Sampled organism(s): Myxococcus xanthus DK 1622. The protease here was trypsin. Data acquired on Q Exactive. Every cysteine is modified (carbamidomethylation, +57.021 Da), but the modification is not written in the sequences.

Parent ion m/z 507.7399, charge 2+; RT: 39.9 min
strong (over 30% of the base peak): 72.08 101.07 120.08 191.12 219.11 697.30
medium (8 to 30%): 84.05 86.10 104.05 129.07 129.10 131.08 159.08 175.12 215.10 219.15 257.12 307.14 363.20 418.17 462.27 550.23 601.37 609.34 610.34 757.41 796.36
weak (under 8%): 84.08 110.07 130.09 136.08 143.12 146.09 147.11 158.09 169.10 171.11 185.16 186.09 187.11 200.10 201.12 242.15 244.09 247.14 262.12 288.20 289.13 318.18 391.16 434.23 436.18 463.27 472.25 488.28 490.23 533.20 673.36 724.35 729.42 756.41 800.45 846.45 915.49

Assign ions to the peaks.
y_1 147.11; y_2 307.14; y_3 436.18; y_4 550.23; y_5 697.30; y_6 796.36; b_2 219.11; b_3 318.18; y_1-H2O 129.10; y_1-NH3 130.09; y_2-H2O 289.13; y_3-H2O 418.17; y_4-NH3 533.20; a_2 191.12; int(FV-CO) 219.15; int(NE) 244.09; int(FV) 247.14; int(FN) 262.12; int(FNE) 391.16; V immonium 72.08; E-H2O immonium 84.05; K-NH3 immonium 84.08; F immonium 120.08

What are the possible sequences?
AFVFNECK
Confidence: almost certain
Other possibilities: none in contention

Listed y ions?
y1, y2, y3, y4, y5 and y6.

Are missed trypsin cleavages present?
The peptide contains none.

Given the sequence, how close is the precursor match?
Theoretical m/z = 507.7393, thus error = +1.2 ppm.